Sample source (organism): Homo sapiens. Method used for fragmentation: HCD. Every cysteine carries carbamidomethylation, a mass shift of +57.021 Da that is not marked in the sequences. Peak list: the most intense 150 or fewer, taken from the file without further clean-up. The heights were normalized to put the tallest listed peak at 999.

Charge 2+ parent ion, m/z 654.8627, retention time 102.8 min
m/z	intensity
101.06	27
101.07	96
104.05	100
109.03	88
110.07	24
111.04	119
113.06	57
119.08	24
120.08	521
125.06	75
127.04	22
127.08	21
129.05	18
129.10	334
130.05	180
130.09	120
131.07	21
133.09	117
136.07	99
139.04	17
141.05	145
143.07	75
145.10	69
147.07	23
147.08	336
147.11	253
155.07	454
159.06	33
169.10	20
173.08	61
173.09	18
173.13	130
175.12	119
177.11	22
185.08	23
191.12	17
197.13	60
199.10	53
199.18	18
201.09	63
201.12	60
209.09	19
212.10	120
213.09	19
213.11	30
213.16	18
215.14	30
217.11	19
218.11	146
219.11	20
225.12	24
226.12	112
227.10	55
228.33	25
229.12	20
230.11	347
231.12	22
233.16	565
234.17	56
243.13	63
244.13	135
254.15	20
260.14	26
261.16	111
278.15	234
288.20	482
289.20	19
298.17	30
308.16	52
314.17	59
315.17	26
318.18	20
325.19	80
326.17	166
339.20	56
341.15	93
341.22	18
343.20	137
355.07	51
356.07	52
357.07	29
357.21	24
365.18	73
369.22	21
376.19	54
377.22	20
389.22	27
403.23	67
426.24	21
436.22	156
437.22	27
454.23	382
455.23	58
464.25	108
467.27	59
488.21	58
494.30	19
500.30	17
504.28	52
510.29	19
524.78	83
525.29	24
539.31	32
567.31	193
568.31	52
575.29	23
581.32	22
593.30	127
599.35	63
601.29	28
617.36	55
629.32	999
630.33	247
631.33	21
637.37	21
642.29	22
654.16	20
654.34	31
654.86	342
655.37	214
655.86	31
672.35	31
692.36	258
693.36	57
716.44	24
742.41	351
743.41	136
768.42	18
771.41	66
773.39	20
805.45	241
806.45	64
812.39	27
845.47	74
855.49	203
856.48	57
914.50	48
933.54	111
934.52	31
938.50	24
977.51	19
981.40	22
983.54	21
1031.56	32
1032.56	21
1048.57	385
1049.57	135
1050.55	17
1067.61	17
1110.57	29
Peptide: FIDKLVESVMK 99%
Modified residues: none
Intensity explained: 36%
Source protein: A-kinase anchor protein 4 (AKAP4, Q5JQC9)
Position in protein: 696-706
Precursor neutral mass: 1307.711 Da
Fragment ions:
  104.05 immonium M
  120.08 immonium F
  129.10 y1-H2O
  130.09 y1-NH3
  147.11 y1
  233.16 a2
  234.17 a2 isotope
  260.14 y2-H2O
  261.16 b2
  278.15 y2
  357.21 internal IDK
  376.19 b3
  377.22 y3
  403.23 y7++
  464.25 y4
  467.27 y8++
  504.28 b4
  524.78 y9++
  525.29 y9++ isotope
  575.29 y5-H2O
  581.32 y10++
  593.30 y5
  599.35 b5-H2O
  617.36 b5
  654.86 parent++
  655.37 parent++ isotope
  692.36 y6
  693.36 y6 isotope
  716.44 b6
  805.45 y7
  806.45 y7 isotope
  845.47 b7
  914.50 b8-H2O
  933.54 y8
  1031.56 b9
  1032.56 b9 isotope
  1048.57 y9
  1049.57 y9 isotope